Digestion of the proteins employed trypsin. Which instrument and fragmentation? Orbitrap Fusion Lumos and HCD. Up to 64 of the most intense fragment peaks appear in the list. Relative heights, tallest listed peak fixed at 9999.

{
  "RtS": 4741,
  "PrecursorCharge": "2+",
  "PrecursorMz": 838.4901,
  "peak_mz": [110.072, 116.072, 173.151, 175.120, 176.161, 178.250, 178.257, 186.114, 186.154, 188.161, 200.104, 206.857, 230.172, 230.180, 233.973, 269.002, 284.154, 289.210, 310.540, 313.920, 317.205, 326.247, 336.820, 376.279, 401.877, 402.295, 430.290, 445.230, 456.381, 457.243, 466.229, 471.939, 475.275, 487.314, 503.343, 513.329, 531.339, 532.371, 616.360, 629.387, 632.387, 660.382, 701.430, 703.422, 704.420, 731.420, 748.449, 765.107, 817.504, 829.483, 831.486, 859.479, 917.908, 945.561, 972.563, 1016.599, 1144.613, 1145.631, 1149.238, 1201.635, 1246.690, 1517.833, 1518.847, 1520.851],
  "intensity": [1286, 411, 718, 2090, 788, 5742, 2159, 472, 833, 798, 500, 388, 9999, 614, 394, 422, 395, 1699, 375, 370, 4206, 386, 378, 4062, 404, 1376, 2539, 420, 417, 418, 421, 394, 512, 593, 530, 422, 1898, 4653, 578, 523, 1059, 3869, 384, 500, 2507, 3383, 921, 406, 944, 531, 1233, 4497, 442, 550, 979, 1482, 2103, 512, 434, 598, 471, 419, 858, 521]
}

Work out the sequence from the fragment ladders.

Precursor neutral mass is 1674.966 Da (m/z 838.4901, charge state 2+).

y series, C-terminal end first, starting from the mass of water plus a proton (19.018):
y1 376.279: +357.261 = K(+229.16)
y 532.371: +156.092 = perhaps R, or G + V (order unknown)
y 704.420: +172.049 = perhaps D + G (order unknown)
y 817.504: +113.084 = L/I
y 945.561: +128.057 = Q
y 1016.599: +71.038 = A
y 1246.690: +230.091 = perhaps E + T, or M + V (order unknown)
From the last y ion to the intact peptide (MH+): 429.28 = perhaps L/I + S, or T + V, after taking off the terminal +229.16 (order unknown)

Here is the b series, read from the N-terminus and starting from a proton (1.007):
b1 317.205: +316.198 = S with the terminal +229.16
b2 430.290: +113.085 = L/I
b3 531.339: +101.049 = T
b4 660.382: +129.043 = E
b5 731.420: +71.038 = A
b6 859.479: +128.059 = Q
b7 972.563: +113.084 = L/I
b9 1144.613: +172.050 = perhaps D + G (order unknown)
b10 1201.635: +57.022 = G
Last b ion to whole peptide (MH+, less water): 456.33 = perhaps K(+229.16) + V (order unknown)

Joining the ladders at b 1201.635 and y 376.279: 99.07 = V

Reading, N- to C-terminus: [TMT6plex]-SLTEAQL<gap 172.050>GVK[TMT6plex] (unresolved stretches are given as masses). I and L are not distinguished.

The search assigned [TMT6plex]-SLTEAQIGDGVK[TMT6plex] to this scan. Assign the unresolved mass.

GD accounts for the 172.050 gap (calc. 172.048).
Peptide mass: 1674.956 Da (calculated).

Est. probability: 0.99
Interpreted peaks: 230.172 -> whole tag | 532.371 -> y3 | 859.479 -> b6 | 317.205 -> b1 | 376.279 -> y1 | 660.382 -> b4 | 731.420 -> b5 | 430.290 -> b2 | 704.420 -> y5 | 1144.613 -> b9 | 531.339 -> b3 | 289.210 -> a1 | 1016.599 -> y8 | 402.295 -> a2 | 831.486 -> a6 | 632.387 -> a4 | 972.563 -> b7 | 817.504 -> y6 | 1201.635 -> b10 | 945.561 -> y7 | 829.483 -> precursor-H2O++ | 503.343 -> a3 | 629.387 -> y4-H2O | 703.422 -> a5 | 200.104 -> int AQ | 1246.690 -> y10 | 513.329 -> b3-H2O